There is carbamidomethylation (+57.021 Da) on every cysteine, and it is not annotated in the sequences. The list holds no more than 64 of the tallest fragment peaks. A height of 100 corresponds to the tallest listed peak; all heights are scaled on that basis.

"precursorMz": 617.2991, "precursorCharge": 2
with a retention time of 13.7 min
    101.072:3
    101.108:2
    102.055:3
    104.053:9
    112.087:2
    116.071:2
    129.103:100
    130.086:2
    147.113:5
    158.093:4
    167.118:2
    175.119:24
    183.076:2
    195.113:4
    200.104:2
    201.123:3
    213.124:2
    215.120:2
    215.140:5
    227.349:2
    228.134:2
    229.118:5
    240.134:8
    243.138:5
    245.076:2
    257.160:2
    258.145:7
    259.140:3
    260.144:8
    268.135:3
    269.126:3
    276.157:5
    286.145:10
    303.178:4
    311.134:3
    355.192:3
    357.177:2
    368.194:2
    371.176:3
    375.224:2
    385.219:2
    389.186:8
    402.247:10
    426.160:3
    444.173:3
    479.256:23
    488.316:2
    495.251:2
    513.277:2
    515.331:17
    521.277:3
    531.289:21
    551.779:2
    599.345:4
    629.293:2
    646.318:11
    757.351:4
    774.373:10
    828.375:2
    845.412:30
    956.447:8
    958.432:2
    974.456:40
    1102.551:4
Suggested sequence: MKEAQDEVQR - very strong, 99%
Modifications: none; Theoretical neutral mass: 1232.5819 Da; Bond coverage: 9 of 9; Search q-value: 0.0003; Protein's organism: Drosophila melanogaster; Observed mass: 1232.584 Da
Peaks accounted for: 101.07 imm. Q; 101.11 imm. K; 102.06 imm. E; 104.05 imm. M; 112.09 imm. R-NH3; 158.09 y1-NH3; 175.12 y1; 200.10 internal AQ; 201.12 internal EV-CO; 228.13 internal VQ; 229.12 internal EV; 240.13 internal KE-H2O; 245.08 internal DE; 258.15 internal KE; 260.14 b2; 303.18 y2; 357.18 internal EVQ; 371.18 b3-H2O; 385.22 y3-NH3; 389.19 b3; 402.25 y3; 444.17 internal EAQD; 513.28 y4-H2O; 531.29 y4; 551.78 y9 2+; 629.29 y5-NH3; 646.32 y5; 757.35 y6-NH3; 774.37 y6; 845.41 y7; 956.45 y8-H2O; 974.46 y8; 1102.55 y9

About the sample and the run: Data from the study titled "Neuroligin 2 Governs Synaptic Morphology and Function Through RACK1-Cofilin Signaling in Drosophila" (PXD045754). Sample organism: Drosophila melanogaster. The study asks how Drosophila Neuroligin 2 (DNlg2) controls F-actin assembly at the neuromuscular junction. Mass spectrometry was used to find DNlg2-interacting proteins. One experiment used GFP-Trap pull-down of EGFP-tagged DNlg2 against a GFP-only control. The other used GST pull-downs of the extracellular and intracellular DNlg2 fragments incubated with adult fly head lysate. Conditions of this sample: extract: affinity pull-down. Peptides were generated by digestion with trypsin. Setup: Q Exactive, HCD.